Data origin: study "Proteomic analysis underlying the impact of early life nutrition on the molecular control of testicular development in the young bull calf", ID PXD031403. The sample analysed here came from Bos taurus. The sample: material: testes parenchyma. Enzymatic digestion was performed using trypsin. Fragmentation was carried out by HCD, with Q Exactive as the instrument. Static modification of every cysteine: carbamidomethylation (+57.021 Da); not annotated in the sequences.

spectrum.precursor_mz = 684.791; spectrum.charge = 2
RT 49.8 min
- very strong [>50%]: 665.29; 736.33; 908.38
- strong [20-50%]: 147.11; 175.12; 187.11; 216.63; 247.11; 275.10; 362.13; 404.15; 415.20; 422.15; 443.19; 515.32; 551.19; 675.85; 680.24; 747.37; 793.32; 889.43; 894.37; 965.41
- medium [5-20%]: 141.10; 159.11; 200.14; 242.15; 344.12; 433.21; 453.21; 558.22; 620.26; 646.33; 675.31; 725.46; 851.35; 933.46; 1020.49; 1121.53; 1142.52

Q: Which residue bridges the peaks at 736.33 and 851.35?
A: It works out to 115.02, which fits aspartate (D) (residue mass 115.03).

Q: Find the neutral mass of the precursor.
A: Neutral mass = 2 × (m/z − 1.00728) = 1367.567 Da.

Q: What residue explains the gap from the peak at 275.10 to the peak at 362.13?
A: Subtraction gives 87.03, which matches the residue mass of serine (S) (87.03).

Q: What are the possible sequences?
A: (-17.03)-QYSVGDAPDYDR
Probability correct: 99%
Next best: n/a

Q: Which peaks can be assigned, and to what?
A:
  159.11 internal-SV-CO
  175.12 y1+
  187.11 internal-SV
  247.11 a2+
  275.10 b2+
  344.12 b3-H2O+
  362.13 b3+
  443.19 b4-H2O+
  453.21 y3+
  665.29 y5+
  736.33 y6+
  851.35 y7+
  908.38 y8+
Apparently also in the isolation window: VFTSWTGGGAAASR (2+, m/z 684.34): y8+ 646.33, y9+ 747.37, y10+ 933.46, y11+ 1020.49, y12+ 1121.53